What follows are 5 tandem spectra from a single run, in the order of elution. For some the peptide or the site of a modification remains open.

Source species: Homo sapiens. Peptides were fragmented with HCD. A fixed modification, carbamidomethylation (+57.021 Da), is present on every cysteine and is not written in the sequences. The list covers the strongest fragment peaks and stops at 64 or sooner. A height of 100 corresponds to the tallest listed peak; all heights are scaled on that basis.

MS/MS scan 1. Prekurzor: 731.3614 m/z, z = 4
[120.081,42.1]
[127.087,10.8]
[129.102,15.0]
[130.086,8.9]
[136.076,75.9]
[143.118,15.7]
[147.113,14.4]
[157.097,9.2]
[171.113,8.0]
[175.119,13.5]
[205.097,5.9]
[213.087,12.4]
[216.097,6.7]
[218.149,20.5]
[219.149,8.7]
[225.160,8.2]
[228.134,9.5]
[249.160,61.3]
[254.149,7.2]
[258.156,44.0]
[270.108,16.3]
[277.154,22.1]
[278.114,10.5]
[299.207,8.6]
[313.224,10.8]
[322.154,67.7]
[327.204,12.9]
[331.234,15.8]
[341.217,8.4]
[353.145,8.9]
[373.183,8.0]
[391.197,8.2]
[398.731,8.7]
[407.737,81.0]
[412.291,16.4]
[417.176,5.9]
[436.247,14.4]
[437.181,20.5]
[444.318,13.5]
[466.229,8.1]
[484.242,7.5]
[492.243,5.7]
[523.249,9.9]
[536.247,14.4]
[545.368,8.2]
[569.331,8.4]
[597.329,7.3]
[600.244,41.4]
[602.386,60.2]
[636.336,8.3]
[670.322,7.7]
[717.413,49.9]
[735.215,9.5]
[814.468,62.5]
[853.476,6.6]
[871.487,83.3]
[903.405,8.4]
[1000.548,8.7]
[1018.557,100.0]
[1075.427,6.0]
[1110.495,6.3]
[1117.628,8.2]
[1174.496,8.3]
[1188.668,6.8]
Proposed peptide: [Acetyl]-GGSIPEEDAGKLYNTCAVFGPDGTLLAK (very likely)
Error: +1.6 ppm; Observed mass: 2921.416 Da
Assigned peaks: 147.11 -> y(1)+, 218.15 -> y(2)+, 331.23 -> y(3)+, 444.32 -> y(4)+, 545.37 -> y(5)+, 602.39 -> y(6)+, 717.41 -> y(7)+, 814.47 -> y(8)+, 407.74 -> y(8)++, 871.49 -> y(9)+, 436.25 -> y(9)++, 1018.56 -> y(10)+, 1117.63 -> y(11)+, 1188.67 -> y(12)+, 903.41 -> b(17)++, 129.10 -> y(1)-H2O+, 130.09 -> y(1)-NH3+, 313.22 -> y(3)-H2O+, 398.73 -> y(8)-H2O++, 853.48 -> y(9)-H2O+, 1000.55 -> y(10)-H2O+, 216.10 -> a(3)+, 143.12 -> int AV-CO, 171.11 -> int AV, 205.10 -> int FG, 213.09 -> int PD, 249.16 -> int LY-CO, 270.11 -> int GPD, 277.15 -> int LY, 278.11 -> int YN, 299.21 -> int GKL, 391.20 -> int LYN, 417.18 -> int FGPD, 484.24 -> int PDGTL, 492.24 -> int LYNT, 597.33 -> int PDGTLL, 120.08 -> Imm-F, 136.08 -> Imm-Y

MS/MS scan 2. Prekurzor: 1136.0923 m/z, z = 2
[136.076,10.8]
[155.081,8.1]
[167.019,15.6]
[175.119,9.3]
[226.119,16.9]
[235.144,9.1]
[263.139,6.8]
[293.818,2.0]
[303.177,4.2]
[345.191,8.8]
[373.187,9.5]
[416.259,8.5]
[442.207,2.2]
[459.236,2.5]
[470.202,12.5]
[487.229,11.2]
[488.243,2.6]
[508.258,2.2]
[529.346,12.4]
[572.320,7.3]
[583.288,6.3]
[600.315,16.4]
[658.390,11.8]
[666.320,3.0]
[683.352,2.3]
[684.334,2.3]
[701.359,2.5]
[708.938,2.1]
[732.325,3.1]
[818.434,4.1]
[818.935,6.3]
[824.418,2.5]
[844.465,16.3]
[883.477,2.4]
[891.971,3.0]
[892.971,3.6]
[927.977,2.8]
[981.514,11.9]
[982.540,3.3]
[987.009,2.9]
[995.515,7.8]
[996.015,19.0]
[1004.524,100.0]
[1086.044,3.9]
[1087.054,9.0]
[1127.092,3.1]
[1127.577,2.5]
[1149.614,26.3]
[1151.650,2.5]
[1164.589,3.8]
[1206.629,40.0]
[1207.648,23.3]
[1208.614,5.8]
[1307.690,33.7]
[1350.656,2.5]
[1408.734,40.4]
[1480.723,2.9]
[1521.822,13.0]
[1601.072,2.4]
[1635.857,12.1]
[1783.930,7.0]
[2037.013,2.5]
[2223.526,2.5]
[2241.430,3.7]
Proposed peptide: VYPGAFNLTTGPAHWELLQR via the M+1 peak (very likely)
Observed mass: 2270.170 Da (M+1 peak)
Assigned peaks: 175.12 -> y(1)+, 303.18 -> y(2)+, 416.26 -> y(3)+, 529.35 -> y(4)+, 658.39 -> y(5)+, 844.47 -> y(6)+, 981.51 -> y(7)+, 1149.61 -> y(9)+, 1206.63 -> y(10)+, 1307.69 -> y(11)+, 1408.73 -> y(12)+, 1521.82 -> y(13)+, 1635.86 -> y(14)+, 818.43 -> y(14)++, 891.97 -> y(15)++, 1004.52 -> y(18)++, 1086.04 -> y(19)++, 263.14 -> b(2)+, 488.24 -> b(5)+, 927.98 -> b(17)++, 995.52 -> y(18)-H2O++, 996.02 -> y(18)-NH3++, 732.33 -> b(7)-NH3+, 235.14 -> a(2)+, 1127.09 -> precursor-NH3++, 155.08 -> int PG, 226.12 -> int PGA, 373.19 -> int PGAF, 487.23 -> int PGAFN, 600.32 -> int PGAFNL, 136.08 -> Imm-Y, 818.94 -> y(14)++ iso1

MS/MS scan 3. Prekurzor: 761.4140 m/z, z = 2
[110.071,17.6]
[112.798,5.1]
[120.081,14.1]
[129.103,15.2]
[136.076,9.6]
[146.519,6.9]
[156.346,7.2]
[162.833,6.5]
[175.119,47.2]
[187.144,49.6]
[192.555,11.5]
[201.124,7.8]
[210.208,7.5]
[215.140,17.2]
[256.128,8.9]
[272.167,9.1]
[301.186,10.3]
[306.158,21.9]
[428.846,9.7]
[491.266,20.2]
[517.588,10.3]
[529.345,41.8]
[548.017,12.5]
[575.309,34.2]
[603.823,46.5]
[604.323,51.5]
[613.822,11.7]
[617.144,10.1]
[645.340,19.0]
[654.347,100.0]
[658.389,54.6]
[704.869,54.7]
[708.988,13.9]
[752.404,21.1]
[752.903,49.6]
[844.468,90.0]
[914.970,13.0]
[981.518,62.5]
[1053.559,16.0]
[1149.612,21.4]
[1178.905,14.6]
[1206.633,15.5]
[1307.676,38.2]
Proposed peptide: LTTGPAHWELLQR (near certain)
Error: +2.3 ppm; Observed mass: 1520.813 Da
Assigned peaks: 175.12 -> y(1)+, 529.35 -> y(4)+, 658.39 -> y(5)+, 844.47 -> y(6)+, 981.52 -> y(7)+, 491.27 -> y(7)++, 1149.61 -> y(9)+, 575.31 -> y(9)++, 1206.63 -> y(10)+, 603.82 -> y(10)++, 1307.68 -> y(11)+, 654.35 -> y(11)++, 704.87 -> y(12)++, 215.14 -> b(2)+, 645.34 -> y(11)-H2O++, 187.14 -> a(2)+, 752.40 -> precursor-H2O++, 752.90 -> precursor-NH3++, 256.13 -> int TGP, 306.16 -> int PAH, 110.07 -> Imm-H, 604.32 -> y(10)++ iso1

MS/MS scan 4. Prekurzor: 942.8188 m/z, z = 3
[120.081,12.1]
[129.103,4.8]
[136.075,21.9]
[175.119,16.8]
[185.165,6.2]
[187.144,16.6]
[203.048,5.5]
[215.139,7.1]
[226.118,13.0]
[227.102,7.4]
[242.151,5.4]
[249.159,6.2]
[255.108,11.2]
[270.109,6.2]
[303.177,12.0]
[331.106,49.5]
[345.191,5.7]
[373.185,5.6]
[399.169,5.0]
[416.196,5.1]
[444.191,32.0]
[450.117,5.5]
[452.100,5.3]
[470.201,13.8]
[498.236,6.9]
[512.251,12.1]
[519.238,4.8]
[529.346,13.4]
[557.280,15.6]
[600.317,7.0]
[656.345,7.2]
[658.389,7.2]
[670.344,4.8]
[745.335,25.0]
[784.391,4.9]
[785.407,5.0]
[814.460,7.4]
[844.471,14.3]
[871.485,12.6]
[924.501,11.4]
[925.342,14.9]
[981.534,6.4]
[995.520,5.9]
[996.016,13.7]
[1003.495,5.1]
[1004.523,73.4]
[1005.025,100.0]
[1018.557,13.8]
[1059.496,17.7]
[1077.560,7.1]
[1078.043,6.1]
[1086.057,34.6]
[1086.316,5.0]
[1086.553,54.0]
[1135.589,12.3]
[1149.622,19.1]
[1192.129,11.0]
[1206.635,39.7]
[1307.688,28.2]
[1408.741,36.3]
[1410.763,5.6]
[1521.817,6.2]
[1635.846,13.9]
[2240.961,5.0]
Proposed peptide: [Acetyl]-CQLLVYPGAFNLTTGPAHWELLQR (near certain)
Error: +0.8 ppm; Observed mass: 2825.435 Da
Assigned peaks: 175.12 -> y(1)+, 303.18 -> y(2)+, 529.35 -> y(4)+, 658.39 -> y(5)+, 844.47 -> y(6)+, 981.53 -> y(7)+, 1149.62 -> y(9)+, 1206.64 -> y(10)+, 1307.69 -> y(11)+, 1408.74 -> y(12)+, 1521.82 -> y(13)+, 1635.85 -> y(14)+, 1004.52 -> y(18)++, 1086.06 -> y(19)++, 1135.59 -> y(20)++, 1192.13 -> y(21)++, 203.05 -> b(1)+, 331.11 -> b(2)+, 444.19 -> b(3)+, 557.28 -> b(4)+, 656.35 -> b(5)+, 995.52 -> y(18)-H2O++, 996.02 -> y(18)-NH3++, 416.20 -> a(3)+, 187.14 -> int LT-CO, 215.14 -> int LT, 226.12 -> int PGA, 242.15 -> int QL, 373.19 -> int PGAF, 600.32 -> int PGAFNL, 120.08 -> Imm-F, 136.08 -> Imm-Y, 1005.03 -> y(18)++ iso1, 1086.55 -> y(19)++ iso1

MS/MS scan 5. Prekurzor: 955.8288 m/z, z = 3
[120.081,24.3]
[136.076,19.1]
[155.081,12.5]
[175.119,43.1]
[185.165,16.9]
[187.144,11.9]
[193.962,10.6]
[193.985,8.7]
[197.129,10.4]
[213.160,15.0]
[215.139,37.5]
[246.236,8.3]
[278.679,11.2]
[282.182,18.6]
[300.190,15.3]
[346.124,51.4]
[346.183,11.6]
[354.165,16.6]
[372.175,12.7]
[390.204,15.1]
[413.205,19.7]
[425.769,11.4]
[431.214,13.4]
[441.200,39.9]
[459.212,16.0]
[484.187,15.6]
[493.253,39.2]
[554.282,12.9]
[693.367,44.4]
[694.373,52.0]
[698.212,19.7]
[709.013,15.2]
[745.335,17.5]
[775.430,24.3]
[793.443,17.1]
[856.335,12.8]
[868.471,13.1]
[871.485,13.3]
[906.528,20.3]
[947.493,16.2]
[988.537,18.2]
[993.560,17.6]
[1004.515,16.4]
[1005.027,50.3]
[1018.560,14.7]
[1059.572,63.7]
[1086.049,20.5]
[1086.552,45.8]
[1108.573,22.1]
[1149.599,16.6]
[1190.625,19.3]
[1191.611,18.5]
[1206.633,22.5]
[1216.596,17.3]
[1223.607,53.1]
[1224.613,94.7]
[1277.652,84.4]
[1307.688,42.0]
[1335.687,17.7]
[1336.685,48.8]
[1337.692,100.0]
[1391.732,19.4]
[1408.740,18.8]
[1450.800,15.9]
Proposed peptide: LADPTGAFGKETDLLLDDSLVSIFGNR via the M+1 peak (toss-up)
Observed mass: 2864.465 Da (M+1 peak)
Assigned peaks: 175.12 -> y(1)+, 346.18 -> y(3)+, 493.25 -> y(4)+, 693.37 -> y(6)+, 1335.69 -> y(12)+, 1086.55 -> b(21)++, 1336.69 -> b(26)-H2O++, 120.08 -> Imm-F, 694.37 -> y(6)+ iso1